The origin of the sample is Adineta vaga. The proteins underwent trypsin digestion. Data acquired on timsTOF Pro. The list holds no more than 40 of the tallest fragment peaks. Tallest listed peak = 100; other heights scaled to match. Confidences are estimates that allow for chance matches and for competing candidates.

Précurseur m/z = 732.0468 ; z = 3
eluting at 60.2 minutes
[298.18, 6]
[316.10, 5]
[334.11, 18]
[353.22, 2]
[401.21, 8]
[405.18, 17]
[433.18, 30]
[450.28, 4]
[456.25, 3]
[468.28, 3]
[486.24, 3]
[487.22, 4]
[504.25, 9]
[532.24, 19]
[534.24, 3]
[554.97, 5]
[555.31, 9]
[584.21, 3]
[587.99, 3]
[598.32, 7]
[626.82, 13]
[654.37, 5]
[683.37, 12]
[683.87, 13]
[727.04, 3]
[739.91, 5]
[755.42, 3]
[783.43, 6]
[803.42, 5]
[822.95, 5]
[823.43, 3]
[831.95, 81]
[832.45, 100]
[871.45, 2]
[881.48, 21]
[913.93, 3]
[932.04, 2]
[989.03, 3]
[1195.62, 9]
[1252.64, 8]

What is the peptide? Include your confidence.
1. MSDVVPSLLGPNSAATHTLQR (confidence 0.99)

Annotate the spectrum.
654.37 -> y5; 755.42 -> y6; 1195.62 -> y11; 598.32 -> y11^2; 1252.64 -> y12; 626.82 -> y12^2; 683.37 -> y13^2; 739.91 -> y14^2; 783.43 -> y15^2; 831.95 -> y16^2; 881.48 -> y17^2; 334.11 -> b3; 433.18 -> b4; 532.24 -> b5; 822.95 -> y16-18^2; 823.43 -> y16-17^2; 316.10 -> b3-18; 405.18 -> a4; 504.25 -> a5; 298.18 -> internal PSL; 401.21 -> internal SDVV; 468.28 -> internal PSLLG; 683.87 -> y13^2 M+1; 832.45 -> y16^2 M+1

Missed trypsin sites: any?
None present.

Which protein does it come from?
Golgi SNAP receptor complex member 1 (EDS130_LOCUS17097, A0A814K066, Adineta ricciae), residues 95 to 115 (other genes whose proteins hold it: 1).

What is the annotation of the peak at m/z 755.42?
The m/z 755.42 peak is y6, meaning the last 6 residues (THTLQR), charge 1+.